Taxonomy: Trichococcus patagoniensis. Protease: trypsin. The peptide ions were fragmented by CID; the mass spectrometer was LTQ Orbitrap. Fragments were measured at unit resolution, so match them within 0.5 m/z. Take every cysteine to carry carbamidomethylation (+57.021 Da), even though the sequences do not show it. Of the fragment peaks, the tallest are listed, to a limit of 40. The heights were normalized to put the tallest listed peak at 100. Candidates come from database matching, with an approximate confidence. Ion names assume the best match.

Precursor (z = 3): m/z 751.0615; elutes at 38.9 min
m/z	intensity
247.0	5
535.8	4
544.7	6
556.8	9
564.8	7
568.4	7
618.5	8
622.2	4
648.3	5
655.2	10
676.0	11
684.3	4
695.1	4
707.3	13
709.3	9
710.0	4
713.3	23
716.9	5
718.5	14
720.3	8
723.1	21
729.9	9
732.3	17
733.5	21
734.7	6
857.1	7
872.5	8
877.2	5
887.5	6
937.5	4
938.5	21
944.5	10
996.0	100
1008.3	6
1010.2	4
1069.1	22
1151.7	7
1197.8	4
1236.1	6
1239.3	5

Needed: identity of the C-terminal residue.
Arginine (R)

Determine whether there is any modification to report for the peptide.
Modifications to report: none.

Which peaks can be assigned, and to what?
| m/z | ion |
|---|---|
| 564.8 | y10++ |
| 857.1 | y15++ |
| 938.5 | y16++ +Y |
| 872.5 | b15-H2O++ |
| 996.0 | y17++ or b17++ |

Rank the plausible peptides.
IFDYEDVQLIPNKSVVESR, probability 0.99

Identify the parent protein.
GMP reductase (guaC, A0A2T5IK28), residues 3 to 21.

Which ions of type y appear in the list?
y10, y15 and y16.

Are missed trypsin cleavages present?
1 (after K13).

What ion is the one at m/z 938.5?
m/z 938.5 is identified as y16++, representing the last 16 residues (YEDVQLIPNKSVVESR), charge 2+.